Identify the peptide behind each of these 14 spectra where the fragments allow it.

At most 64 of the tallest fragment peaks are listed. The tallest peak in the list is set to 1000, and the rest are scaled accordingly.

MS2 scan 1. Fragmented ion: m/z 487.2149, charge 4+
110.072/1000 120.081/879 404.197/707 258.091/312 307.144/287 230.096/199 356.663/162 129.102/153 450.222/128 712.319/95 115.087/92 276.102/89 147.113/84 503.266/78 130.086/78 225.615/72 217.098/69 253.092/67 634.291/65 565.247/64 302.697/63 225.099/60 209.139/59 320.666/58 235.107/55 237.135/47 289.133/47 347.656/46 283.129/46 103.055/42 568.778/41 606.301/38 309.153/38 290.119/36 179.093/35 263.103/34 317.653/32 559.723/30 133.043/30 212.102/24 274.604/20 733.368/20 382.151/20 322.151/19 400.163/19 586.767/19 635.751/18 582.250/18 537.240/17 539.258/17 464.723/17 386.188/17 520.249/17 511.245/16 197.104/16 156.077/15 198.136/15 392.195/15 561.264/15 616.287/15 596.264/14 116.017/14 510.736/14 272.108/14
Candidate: no confident match
Measured neutral mass: 1944.830 Da

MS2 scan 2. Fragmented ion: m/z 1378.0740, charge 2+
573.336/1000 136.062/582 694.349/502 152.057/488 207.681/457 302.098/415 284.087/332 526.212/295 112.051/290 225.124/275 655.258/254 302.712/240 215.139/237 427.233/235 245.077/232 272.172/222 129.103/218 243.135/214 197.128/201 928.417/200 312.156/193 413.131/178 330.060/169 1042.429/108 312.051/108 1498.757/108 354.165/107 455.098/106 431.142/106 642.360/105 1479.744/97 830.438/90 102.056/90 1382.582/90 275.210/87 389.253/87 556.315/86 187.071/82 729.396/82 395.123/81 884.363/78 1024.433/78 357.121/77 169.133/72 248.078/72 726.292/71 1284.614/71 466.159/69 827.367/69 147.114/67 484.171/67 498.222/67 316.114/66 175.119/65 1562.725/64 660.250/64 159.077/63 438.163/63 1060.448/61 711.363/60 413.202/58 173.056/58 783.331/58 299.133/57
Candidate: ELEGDEAGTGTPVDT(ph)SSVTSS(ph)PSNKK as its M+2 isotope
Chance of being right: 0.35
Other candidates: ELEGDEAGTGTPVDTS(ph)SVTSS(ph)PSNKK as its M+2 isotope 0.30; ELEGDEAGTGTPVDTSS(ph)VTSS(ph)PSNKK as its M+2 isotope 0.25; other 0.10
Too few site-determining ions to place the modification firmly.
Species: Neurospora crassa
Measured neutral mass: 2754.133 Da (M+2 peak)
Peaks accounted for (best match): 147.114 -> y1 | 275.210 -> y2 | 389.253 -> y3 | 573.336 -> y5 | 827.367 -> y7 | 928.417 -> y8 | 1382.582 -> y12 | 243.135 -> b2 | 1060.448 -> b11 | 129.103 -> y1-H2O | 556.315 -> y5-NH3 | 642.360 -> y6-H3PO4 | 729.396 -> y7-H3PO4 | 830.438 -> y8-H3PO4 | 225.124 -> b2-H2O | 354.165 -> b3-H2O | 526.212 -> b5-H2O | 655.258 -> b6-H2O | 726.292 -> b7-H2O | 783.331 -> b8-H2O | 884.363 -> b9-H2O | 1042.429 -> b11-H2O | 102.056 -> a1 | 215.139 -> a2 | 284.087 -> int. EGD-H2O | 302.098 -> int. EGD | 312.156 -> int. PVD | 316.114 -> int. DEA | 413.202 -> int. TPVD | 427.233 -> int. PSNK | 431.142 -> int. EGDE

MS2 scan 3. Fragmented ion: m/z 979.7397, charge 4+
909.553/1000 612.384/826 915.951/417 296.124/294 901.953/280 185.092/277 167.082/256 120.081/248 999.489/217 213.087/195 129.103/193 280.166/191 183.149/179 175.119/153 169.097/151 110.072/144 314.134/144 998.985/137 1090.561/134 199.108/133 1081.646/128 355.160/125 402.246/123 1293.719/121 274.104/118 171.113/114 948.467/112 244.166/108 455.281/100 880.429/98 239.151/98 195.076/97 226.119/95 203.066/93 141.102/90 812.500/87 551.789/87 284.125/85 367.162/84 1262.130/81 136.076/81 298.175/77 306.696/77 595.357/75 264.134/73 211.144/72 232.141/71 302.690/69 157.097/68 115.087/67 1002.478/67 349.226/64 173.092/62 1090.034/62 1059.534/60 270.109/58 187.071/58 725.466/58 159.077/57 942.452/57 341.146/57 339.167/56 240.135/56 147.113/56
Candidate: VRPRPMSFMPQGGGGFGAPS(ph)PITTNPDTAPSIPIGLGR as its M+2 isotope
Chance of being right: 0.85
Other candidates: other 0.15
Species: Neurospora crassa
Measured neutral mass: 3914.930 Da (M+2 peak)
Peaks accounted for: 175.119 -> y1 | 232.141 -> y2 | 402.246 -> y4 | 612.384 -> y6 | 306.696 -> y6++ | 725.466 -> y7 | 812.500 -> y8 | 909.553 -> y9 | 455.281 -> y9++ | 1081.646 -> y11 | 1293.719 -> y13 | 551.789 -> b9++ | 880.429 -> b17++ | 915.951 -> b18++ | 595.357 -> y6-NH3 | 239.151 -> b2-NH3 | 120.081 -> b2-NH3++ | 998.985 -> b20-H3PO4++ | 1262.130 -> b25-H3PO4++ | 141.102 -> int. AP-CO | 157.097 -> int. PS-CO | 167.082 -> int. PS-H2O | 169.097 -> int. AP | 171.113 -> int. IG | 173.092 -> int. TA | 183.149 -> int. PI-CO | 185.092 -> int. PS | 211.144 -> int. PI | 213.087 -> int. PD | 226.119 -> int. PQ | 280.166 -> int. PSI-H2O | 296.124 -> int. PDT-H2O | 298.175 -> int. PSI | 314.134 -> int. PDT | 999.489 -> b20-H3PO4++ 13C

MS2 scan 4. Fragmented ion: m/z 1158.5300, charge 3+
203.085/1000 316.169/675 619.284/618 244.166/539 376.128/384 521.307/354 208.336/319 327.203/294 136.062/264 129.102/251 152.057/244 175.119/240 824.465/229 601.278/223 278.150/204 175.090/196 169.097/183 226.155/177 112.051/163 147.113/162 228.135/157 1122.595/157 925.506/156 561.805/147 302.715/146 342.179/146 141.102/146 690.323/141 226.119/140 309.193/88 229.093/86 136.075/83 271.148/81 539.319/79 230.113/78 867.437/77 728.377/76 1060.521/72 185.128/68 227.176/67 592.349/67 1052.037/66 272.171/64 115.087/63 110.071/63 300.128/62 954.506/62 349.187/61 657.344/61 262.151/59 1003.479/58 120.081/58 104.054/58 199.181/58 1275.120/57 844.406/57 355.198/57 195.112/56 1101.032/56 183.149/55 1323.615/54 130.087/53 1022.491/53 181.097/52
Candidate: MAILNNASGSVDAS(ph)PSVSRASTEEVEVAPPT(ph)PK as its M+2 isotope
Chance of being right: 0.40
Other candidates: MAILNNASGSVDASPSVSRAS(ph)TEEVEVAPPT(ph)PK as its M+2 isotope 0.15; MAILNNASGSVDASPS(ph)VSRASTEEVEVAPPT(ph)PK as its M+2 isotope 0.10; MAILNNASGSVDASPSVS(ph)RASTEEVEVAPPT(ph)PK as its M+2 isotope 0.10; other 0.25
Too few site-determining ions to place the modification firmly.
Measured neutral mass: 3472.568 Da (M+2 peak)
Peaks accounted for (best match): 147.113 -> y1 | 244.166 -> y2 | 619.284 -> y5 | 690.323 -> y6 | 203.085 -> b2 | 316.169 -> b3 | 657.344 -> b6 | 728.377 -> b7 | 129.102 -> y1-H2O | 130.087 -> y1-NH3 | 226.155 -> y2-H2O | 327.203 -> y3-H3PO4 | 521.307 -> y5-H3PO4 | 601.278 -> y5-H2O | 592.349 -> y6-H3PO4 | 1022.491 -> y19-NH3++ | 1101.032 -> y21-H3PO4++ | 1323.615 -> y26-H3PO4++ | 175.090 -> a2 | 141.102 -> int. AP-CO | 169.097 -> int. AP | 185.128 -> int. AI | 195.112 -> int. PP | 199.181 -> int. IL-CO | 227.176 -> int. IL | 228.135 -> int. LN | 229.093 -> int. NN | 300.128 -> int. NNA | 342.179 -> int. LNN | 376.128 -> int. PPT(ph) | 104.054 -> M immonium

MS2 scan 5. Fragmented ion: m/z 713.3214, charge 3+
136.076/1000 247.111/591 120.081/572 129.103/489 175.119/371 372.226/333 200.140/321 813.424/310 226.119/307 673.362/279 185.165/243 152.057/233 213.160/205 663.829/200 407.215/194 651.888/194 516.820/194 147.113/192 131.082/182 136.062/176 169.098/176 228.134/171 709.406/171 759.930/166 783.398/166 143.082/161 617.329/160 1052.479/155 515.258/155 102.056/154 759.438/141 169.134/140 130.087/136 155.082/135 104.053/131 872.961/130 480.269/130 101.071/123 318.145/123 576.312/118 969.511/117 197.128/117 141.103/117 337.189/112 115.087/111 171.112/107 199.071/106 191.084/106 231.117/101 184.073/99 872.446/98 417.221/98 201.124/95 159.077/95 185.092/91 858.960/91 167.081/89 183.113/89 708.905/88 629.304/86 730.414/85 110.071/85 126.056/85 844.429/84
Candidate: TT(ph)STTTQDGSGRVDFGSIAR as its M+1 isotope
Chance of being right: 0.20
Other candidates: T(ph)TSTTTQDGSGRVDFGSIAR as its M+1 isotope 0.15; TTS(ph)TTTQDGSGRVDFGSIAR as its M+1 isotope 0.05; other 0.60
Too few site-determining ions to place the modification firmly.
Measured neutral mass: 2136.942 Da (M+1 peak)
Peaks accounted for (best match): 175.119 -> y1 | 783.398 -> y15++ | 185.092 -> b2-H3PO4 | 101.071 -> Q immonium | 120.081 -> F immonium

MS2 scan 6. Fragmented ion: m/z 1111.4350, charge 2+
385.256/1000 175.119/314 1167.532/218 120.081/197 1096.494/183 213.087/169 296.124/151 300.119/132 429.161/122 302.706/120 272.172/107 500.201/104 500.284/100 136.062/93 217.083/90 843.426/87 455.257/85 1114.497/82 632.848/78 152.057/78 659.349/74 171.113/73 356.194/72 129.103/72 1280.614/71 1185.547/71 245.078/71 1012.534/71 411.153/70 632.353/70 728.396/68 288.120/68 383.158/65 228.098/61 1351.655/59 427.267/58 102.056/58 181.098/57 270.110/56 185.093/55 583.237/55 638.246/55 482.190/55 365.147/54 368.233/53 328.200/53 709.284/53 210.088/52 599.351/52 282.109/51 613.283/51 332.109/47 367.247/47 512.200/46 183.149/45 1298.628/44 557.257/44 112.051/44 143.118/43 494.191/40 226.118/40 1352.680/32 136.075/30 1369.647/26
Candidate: GST(ph)PDSEALAS(ph)SDDEVDPLR as its M+1 isotope
Chance of being right: 0.35
Other candidates: GST(ph)PDSEALASS(ph)DDEVDPLR as its M+1 isotope 0.25; GSTPDS(ph)EALAS(ph)SDDEVDPLR as its M+1 isotope 0.10; GS(ph)TPDSEALAS(ph)SDDEVDPLR as its M+1 isotope 0.10; other 0.20
Too few site-determining ions to place the modification firmly.
Measured neutral mass: 2220.855 Da (M+1 peak)
Peaks accounted for (best match): 175.119 -> y1 | 385.256 -> y3 | 500.284 -> y4 | 599.351 -> y5 | 728.396 -> y6 | 843.426 -> y7 | 367.247 -> y3-H2O | 368.233 -> y3-NH3 | 1114.497 -> y10-H3PO4 | 1185.547 -> y11-H3PO4 | 1298.628 -> y12-H3PO4 | 228.098 -> b3-H3PO4 | 270.110 -> int. SEA-H2O | 282.109 -> int. PDS-H2O | 288.120 -> int. SEA | 300.119 -> int. PDS | 332.109 -> int. DSE | 429.161 -> int. PDSE | 500.201 -> int. PDSEA | 613.283 -> int. PDSEAL | 102.056 -> E immonium

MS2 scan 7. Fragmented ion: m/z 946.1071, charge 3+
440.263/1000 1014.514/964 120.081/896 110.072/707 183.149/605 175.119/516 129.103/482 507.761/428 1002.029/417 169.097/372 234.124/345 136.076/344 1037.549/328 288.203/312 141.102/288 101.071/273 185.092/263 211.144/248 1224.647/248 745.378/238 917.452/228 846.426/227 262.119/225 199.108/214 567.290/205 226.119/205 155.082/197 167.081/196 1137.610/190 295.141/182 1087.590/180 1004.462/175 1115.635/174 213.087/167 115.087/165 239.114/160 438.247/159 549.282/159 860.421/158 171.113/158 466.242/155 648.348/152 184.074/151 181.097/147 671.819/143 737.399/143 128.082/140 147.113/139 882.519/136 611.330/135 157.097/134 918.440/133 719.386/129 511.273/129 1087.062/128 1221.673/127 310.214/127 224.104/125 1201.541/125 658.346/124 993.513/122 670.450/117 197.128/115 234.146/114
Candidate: no confident match
Measured neutral mass: 2835.299 Da

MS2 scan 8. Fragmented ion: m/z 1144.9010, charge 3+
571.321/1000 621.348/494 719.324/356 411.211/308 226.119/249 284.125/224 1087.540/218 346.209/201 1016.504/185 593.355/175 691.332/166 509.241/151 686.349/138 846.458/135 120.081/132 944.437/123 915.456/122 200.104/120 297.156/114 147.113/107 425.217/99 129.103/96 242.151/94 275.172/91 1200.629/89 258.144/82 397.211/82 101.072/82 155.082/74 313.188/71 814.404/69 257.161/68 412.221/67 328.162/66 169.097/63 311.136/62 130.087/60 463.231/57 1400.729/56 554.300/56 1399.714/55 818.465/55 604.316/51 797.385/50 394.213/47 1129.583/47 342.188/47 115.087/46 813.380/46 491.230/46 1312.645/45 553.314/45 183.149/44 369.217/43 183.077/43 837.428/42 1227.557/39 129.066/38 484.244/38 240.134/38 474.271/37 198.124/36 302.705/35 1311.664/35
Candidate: unidentified
Measured neutral mass: 3431.681 Da

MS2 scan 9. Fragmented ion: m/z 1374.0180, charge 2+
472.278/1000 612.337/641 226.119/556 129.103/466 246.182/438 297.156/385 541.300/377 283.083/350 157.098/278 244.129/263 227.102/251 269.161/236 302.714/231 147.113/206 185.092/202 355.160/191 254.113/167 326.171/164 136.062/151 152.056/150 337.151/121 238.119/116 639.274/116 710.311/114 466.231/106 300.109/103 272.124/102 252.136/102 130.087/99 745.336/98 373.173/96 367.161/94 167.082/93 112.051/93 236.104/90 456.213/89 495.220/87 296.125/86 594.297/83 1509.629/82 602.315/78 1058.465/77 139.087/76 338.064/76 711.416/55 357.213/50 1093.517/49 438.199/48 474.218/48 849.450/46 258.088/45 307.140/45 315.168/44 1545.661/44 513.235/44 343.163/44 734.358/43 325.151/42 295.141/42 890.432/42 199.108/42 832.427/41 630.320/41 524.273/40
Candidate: GVSAPS(ph)STT(ph)GVDADDDESSVAS(ph)PEVK
Chance of being right: 0.10
Other candidates: GVSAPS(ph)ST(ph)TGVDADDDESSVAS(ph)PEVK 0.10; GVSAPSS(ph)TT(ph)GVDADDDESSVAS(ph)PEVK 0.10; GVSAPSS(ph)T(ph)TGVDADDDESSVAS(ph)PEVK 0.10; other 0.60
Too few site-determining ions to place the modification firmly.
Measured neutral mass: 2746.021 Da
Peaks accounted for (best match): 147.113 -> y1 | 246.182 -> y2 | 472.278 -> y4 | 639.274 -> y5 | 710.311 -> y6 | 157.098 -> b2 | 244.129 -> b3 | 315.168 -> b4 | 130.087 -> y1-NH3 | 357.213 -> y3-H2O | 541.300 -> y5-H3PO4 | 612.337 -> y6-H3PO4 | 711.416 -> y7-H3PO4 | 1545.661 -> y15-H3PO4 | 139.087 -> b2-H2O | 226.119 -> b3-H2O | 297.156 -> b4-H2O | 129.103 -> a2 | 199.108 -> int. PE-CO | 227.102 -> int. PE | 272.124 -> int. GVD | 326.171 -> int. PEV | 343.163 -> int. GVDA

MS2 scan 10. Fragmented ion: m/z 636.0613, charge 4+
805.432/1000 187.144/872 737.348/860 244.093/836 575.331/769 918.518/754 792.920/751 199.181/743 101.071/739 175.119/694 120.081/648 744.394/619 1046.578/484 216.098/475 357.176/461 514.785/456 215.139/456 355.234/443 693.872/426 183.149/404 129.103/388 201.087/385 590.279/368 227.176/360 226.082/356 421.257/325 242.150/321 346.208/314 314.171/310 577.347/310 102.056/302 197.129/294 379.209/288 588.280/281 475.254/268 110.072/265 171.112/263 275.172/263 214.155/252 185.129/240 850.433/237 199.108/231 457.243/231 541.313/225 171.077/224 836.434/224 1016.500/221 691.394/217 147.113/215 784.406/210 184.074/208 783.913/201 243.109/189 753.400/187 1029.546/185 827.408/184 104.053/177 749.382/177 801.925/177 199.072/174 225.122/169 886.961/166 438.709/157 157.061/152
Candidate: NELAELTSPTLTRPGSMS(ph)PVGFR as its M+1 isotope
Chance of being right: 0.75
Other candidates: NELAELTSPTLTRPGS(ph)MSPVGFR as its M+1 isotope 0.15
Too few site-determining ions to place the modification firmly.
Species: Neurospora crassa
Measured neutral mass: 2540.216 Da (M+1 peak)
Peaks accounted for (best match): 175.119 -> y1 | 379.209 -> y3 | 575.331 -> y5 | 244.093 -> b2 | 357.176 -> b3 | 1016.500 -> y10-H3PO4 | 693.872 -> y13-H3PO4++ | 744.394 -> y14-H3PO4++ | 792.920 -> y15-H3PO4++ | 836.434 -> y16-H3PO4++ | 886.961 -> y17-H3PO4++ | 226.082 -> b2-H2O | 753.400 -> b14-H2O++ | 216.098 -> a2 | 314.171 -> int. ELA | 102.056 -> E immonium | 104.053 -> M immonium | 120.081 -> F immonium

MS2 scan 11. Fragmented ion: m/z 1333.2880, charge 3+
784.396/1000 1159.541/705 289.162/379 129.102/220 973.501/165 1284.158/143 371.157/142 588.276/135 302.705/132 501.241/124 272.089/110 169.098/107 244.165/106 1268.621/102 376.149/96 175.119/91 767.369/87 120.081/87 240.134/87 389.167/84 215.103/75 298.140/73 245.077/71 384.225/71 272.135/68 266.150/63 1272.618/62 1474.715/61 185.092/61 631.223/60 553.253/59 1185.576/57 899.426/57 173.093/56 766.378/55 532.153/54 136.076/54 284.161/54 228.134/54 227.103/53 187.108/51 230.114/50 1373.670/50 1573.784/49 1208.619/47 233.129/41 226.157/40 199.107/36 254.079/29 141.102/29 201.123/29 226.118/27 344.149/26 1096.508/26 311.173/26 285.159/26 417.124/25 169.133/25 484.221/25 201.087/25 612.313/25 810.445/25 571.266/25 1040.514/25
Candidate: DSSVISLDRPDT(ph)PESGLNMTAGVVTTIPYDPVSPDNR as its M+2 isotope
Chance of being right: 0.35
Other candidates: DSSVISLDRPDT(ph)PESGLN(deam)MTAGVVTTIPYDPVSPDNR as its M+1 isotope 0.35; DSSVISLDRPDTPES(ph)GLNMTAGVVTTIPYDPVSPDNR as its M+2 isotope 0.05; DSSVISLDRPDTPESGLNMT(ph)AGVVTTIPYDPVSPDNR as its M+2 isotope 0.05
Species: Neurospora crassa
Measured neutral mass: 3996.842 Da (M+2 peak)
Peaks accounted for (best match): 175.119 -> y1 | 289.162 -> y2 | 501.241 -> y4 | 588.276 -> y5 | 784.396 -> y7 | 899.426 -> y8 | 1159.541 -> y10 | 1272.618 -> y11 | 1373.670 -> y12 | 1474.715 -> y13 | 1573.784 -> y14 | 389.167 -> b4 | 973.501 -> b9 | 1185.576 -> b11 | 272.135 -> y2-NH3 | 484.221 -> y4-NH3 | 766.378 -> y7-H2O | 767.369 -> y7-NH3 | 272.089 -> b3-H2O | 371.157 -> b4-H2O | 571.266 -> b6-H2O | 1268.621 -> b12-H3PO4 | 169.098 -> int. SV-H2O | 173.093 -> int. TA | 185.092 -> int. SP | 187.108 -> int. SV | 199.107 -> int. PE-CO | 201.123 -> int. IS | 227.103 -> int. PE | 228.134 -> int. LN | 230.114 -> int. TAG | 266.150 -> int. PVS-H2O | 284.161 -> int. PVS | 376.149 -> int. PYD | 136.076 -> Y immonium

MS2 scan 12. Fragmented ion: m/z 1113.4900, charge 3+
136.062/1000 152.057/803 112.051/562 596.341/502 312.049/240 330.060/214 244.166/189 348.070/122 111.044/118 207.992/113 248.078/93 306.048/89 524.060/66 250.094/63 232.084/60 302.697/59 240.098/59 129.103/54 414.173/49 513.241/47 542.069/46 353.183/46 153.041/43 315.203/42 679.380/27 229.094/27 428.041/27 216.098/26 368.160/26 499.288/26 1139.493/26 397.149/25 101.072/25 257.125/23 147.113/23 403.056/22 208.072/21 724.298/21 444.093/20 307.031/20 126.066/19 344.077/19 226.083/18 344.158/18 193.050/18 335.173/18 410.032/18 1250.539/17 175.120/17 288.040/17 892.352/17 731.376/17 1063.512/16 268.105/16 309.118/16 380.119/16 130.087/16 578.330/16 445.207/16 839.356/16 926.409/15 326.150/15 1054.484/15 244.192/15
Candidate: ANNNVNNNAGNNSATQSQQQQSTSST(ph)PPSAPK as its M+2 isotope
Chance of being right: 0.55
Other candidates: ANNNVNNNAGNNSATQSQQQQSTS(ph)STPPSAPK as its M+2 isotope 0.10; ANNNVNNNAGNNSATQSQQQQSTSS(ph)TPPSAPK as its M+2 isotope 0.10; ANNNVNNNAGNNSATQSQQQQST(ph)SSTPPSAPK as its M+2 isotope 0.05; other 0.20
Too few site-determining ions to place the modification firmly.
Species: Neurospora crassa
Measured neutral mass: 3337.448 Da (M+2 peak)
Peaks accounted for (best match): 147.113 -> y1 | 244.166 -> y2 | 315.203 -> y3 | 499.288 -> y5 | 596.341 -> y6 | 1139.493 -> y11 | 414.173 -> b4 | 513.241 -> b5 | 926.409 -> b9 | 129.103 -> y1-H2O | 130.087 -> y1-NH3 | 578.330 -> y6-H2O | 679.380 -> y7-H3PO4 | 1250.539 -> y12-NH3 | 397.149 -> b4-NH3 | 724.298 -> b7-NH3 | 101.072 -> Q immonium

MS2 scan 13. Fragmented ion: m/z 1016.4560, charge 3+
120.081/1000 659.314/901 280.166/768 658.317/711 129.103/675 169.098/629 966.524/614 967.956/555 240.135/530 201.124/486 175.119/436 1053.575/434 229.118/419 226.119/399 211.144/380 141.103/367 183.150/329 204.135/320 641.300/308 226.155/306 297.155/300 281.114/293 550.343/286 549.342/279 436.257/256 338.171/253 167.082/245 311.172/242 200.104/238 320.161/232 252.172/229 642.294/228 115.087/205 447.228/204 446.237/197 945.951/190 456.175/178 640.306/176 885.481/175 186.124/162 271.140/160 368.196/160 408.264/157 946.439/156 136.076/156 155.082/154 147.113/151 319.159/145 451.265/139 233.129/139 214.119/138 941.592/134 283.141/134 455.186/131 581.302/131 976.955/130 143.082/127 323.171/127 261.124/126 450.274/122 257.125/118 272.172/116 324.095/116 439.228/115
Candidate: GPAGSWDRPY(ph)SASSSPYFPAPSLTSQPR as its M+1 isotope
Chance of being right: 0.20
Other candidates: GPAGS(ph)WDRPYSASSSPYFPAPSLTSQPR as its M+1 isotope 0.20; GPAGSWDRPYS(ph)ASSSPYFPAPSLTSQPR as its M+1 isotope 0.15; GPAGSWDRPYSASSS(ph)PYFPAPSLTSQPR as its M+1 isotope 0.10; other 0.35
Too few site-determining ions to place the modification firmly.
Measured neutral mass: 3046.346 Da (M+1 peak)
Peaks accounted for (best match): 175.119 -> y1 | 272.172 -> y2 | 885.481 -> y8 | 1053.575 -> y10 | 155.082 -> b2 | 226.119 -> b3 | 283.141 -> b4 | 120.081 -> F immonium | 136.076 -> Y immonium

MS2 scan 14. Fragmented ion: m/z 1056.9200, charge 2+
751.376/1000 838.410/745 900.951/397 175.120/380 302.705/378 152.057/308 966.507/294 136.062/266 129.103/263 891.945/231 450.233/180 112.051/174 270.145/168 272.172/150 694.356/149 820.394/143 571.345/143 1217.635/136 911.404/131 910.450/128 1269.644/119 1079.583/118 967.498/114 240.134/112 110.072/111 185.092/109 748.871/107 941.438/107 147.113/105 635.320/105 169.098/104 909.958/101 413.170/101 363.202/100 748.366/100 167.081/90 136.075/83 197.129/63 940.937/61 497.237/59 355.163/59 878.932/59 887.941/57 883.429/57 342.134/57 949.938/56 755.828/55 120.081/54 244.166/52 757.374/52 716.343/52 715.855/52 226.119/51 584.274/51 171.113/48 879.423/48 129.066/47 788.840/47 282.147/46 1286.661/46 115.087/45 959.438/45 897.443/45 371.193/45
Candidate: SSLT(ph)S(ph)GSS(ph)SIKSPGFSTSR
Chance of being right: 0.10
Other candidates: SSLT(ph)S(ph)GS(ph)SSIKSPGFSTSR 0.10; S(ph)SLTS(ph)GSS(ph)SIKSPGFSTSR 0.10; S(ph)SLTSGS(ph)S(ph)SIKSPGFSTSR 0.05; other 0.65
Too few site-determining ions to place the modification firmly.
Measured neutral mass: 2111.825 Da
Peaks accounted for (best match): 175.120 -> y1 | 363.202 -> y3 | 450.233 -> y4 | 751.376 -> y7 | 838.410 -> y8 | 966.507 -> y9 | 1079.583 -> y10 | 820.394 -> y8-H2O | 270.145 -> b3-H2O | 371.193 -> b4-H3PO4 | 120.081 -> F immonium

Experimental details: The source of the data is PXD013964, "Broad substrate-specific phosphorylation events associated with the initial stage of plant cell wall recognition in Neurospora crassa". The sample material stems from Neurospora crassa. Proteins were subjected to digestion with trypsin. MS/MS acquired on Q Exactive.